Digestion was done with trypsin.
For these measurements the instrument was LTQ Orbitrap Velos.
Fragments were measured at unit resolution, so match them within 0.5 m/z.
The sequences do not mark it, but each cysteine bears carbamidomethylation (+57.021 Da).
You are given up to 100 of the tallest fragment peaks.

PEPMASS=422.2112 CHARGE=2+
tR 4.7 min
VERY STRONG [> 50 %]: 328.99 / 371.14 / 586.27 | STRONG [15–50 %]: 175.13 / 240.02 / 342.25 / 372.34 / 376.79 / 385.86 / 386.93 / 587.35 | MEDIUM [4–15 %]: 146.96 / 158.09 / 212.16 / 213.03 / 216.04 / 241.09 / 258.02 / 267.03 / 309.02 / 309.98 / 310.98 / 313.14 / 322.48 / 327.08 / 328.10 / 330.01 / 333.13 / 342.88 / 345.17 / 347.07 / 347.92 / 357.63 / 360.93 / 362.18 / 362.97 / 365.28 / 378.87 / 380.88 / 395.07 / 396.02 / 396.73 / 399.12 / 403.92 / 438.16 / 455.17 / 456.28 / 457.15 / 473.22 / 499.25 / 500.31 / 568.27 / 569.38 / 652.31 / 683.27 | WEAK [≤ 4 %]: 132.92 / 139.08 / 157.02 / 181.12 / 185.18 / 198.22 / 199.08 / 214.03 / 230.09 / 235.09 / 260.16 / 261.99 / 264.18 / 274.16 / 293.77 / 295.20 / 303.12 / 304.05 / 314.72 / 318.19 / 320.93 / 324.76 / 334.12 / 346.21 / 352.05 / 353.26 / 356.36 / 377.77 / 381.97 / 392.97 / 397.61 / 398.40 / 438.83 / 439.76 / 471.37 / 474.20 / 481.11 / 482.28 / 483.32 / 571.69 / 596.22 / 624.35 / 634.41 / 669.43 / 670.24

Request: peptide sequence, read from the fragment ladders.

A neutral mass of 842.408 Da follows from the precursor at m/z 422.2112 with charge 2+.

Reading the y ions from the C-terminus, with water plus a proton (19.018) as the start:
y1 175.13: +156.11 = R
y2 274.16: +99.03 = V
y3 371.14: +96.98 = P
y4 499.25: +128.11 = K/Q
y5 586.27: +87.02 = S
Interval from the last y ion to the full peptide (MH+): 257.15 = perhaps A + W, or C(+57.02) + P, or E + K/Q, or R + T (order unknown)

Start at 1.007 (a proton) and follow the b series from the N-terminus:
b2 258.02: +257.01 = perhaps A + W, or C(+57.02) + P, or E + K/Q, or R + T (order unknown)
b3 345.17: +87.15 = S
b4 473.22: +128.05 = K/Q
Between the last b ion and the whole peptide (MH+ - H2O): 352.18 = a stretch of undetermined residues

Sequence with mass gaps: {257.01}S(K/Q)PVR.

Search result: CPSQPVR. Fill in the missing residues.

Gap 257.01 -> C(+57.02)P (257.083)
The whole peptide comes to 842.407 Da, against 842.408 measured.

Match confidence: very high, 99%
What each peak is:
m/z 175.13: y1
m/z 274.16: y2
m/z 371.14: y3
m/z 499.25: y4
m/z 586.27: y5
m/z 342.25: y6++
m/z 258.02: b2
m/z 345.17: b3
m/z 473.22: b4
m/z 157.02: y1-H2O
m/z 158.09: y1-NH3
m/z 568.27: y5-H2O
m/z 240.02: b2-H2O
m/z 327.08: b3-H2O
m/z 455.17: b4-H2O
m/z 230.09: a2
m/z 372.34: y3 iso1
m/z 474.20: b4 iso1
m/z 587.35: y5 iso1